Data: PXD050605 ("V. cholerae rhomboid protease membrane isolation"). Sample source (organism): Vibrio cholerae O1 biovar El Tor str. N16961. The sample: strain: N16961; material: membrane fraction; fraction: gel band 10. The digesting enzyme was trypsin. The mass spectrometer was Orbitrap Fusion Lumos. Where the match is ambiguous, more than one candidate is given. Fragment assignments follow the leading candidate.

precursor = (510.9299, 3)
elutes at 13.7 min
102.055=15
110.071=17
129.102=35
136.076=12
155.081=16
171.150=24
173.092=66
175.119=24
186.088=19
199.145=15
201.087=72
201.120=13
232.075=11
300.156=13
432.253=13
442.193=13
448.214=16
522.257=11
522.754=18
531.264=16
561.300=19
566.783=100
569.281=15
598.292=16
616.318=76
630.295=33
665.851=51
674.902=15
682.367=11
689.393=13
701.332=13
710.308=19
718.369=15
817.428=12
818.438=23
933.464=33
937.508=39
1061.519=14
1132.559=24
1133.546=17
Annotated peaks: y1 +R at 175.119; y4 +SGI at 432.253; y5 +E at 561.300; y6 +K at 689.393; y7 +E at 818.438; y8 +D at 933.464; y9 +Q at 1061.519; y9^2+ at 531.264; y10 +A at 1132.559; y10^2+ at 566.783; y11^2+ +V at 616.318; y12^2+ +V at 665.851; b2 +AE at 201.087; b3 +V at 300.156; y9-H2O^2+ at 522.257; y9-NH3^2+ at 522.754; a2 at 173.092; VV-CO internal at 171.150; VV internal at 199.145; E immonium at 102.055
Best hit: AEVVAQDEKESGIR
Estimated probability: 99%
Other possibilities: -
Modified residues: none
Elemental formula: C63H107N19O25
Precursor error: -0.4 ppm
Bonds covered: 10 of 13
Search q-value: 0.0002
From protein: 3-dehydroquinate synthase (aroB, Q9KNV2)
Measured neutral mass: 1529.768 Da
Stretches of unproven order: A1-E2, S11-I13